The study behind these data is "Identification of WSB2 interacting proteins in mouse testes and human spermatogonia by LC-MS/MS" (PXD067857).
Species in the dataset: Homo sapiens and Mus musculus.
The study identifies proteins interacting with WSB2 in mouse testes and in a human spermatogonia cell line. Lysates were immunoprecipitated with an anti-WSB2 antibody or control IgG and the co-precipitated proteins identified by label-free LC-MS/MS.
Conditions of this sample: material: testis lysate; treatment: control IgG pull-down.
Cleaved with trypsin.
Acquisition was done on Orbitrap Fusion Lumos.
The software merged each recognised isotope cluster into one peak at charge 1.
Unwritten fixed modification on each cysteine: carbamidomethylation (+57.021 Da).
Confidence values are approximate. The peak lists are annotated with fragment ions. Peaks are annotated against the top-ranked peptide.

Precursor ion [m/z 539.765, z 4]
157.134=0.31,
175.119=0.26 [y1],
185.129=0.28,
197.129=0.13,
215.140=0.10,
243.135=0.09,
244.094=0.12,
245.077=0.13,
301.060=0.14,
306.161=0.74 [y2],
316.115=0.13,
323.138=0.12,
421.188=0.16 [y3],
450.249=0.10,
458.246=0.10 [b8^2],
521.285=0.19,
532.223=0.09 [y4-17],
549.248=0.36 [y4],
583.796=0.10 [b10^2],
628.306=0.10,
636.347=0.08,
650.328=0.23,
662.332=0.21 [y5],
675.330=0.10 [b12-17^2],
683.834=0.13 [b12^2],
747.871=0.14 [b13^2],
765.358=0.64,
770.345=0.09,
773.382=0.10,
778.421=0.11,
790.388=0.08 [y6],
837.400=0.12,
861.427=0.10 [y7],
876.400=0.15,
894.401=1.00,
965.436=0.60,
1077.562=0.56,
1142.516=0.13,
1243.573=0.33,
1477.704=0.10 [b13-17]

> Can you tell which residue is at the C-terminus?
Arginine (R).

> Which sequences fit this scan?
KALEDETKNHEAQIQDMR
Match confidence: 0.99

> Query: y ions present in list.
y1, y2, y3, y4, y5, y6 and y7.

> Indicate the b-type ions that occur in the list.
b8, b10, b12 and b13.

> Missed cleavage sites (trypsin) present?
Missed cleavage count: 2; located after K1 and K8.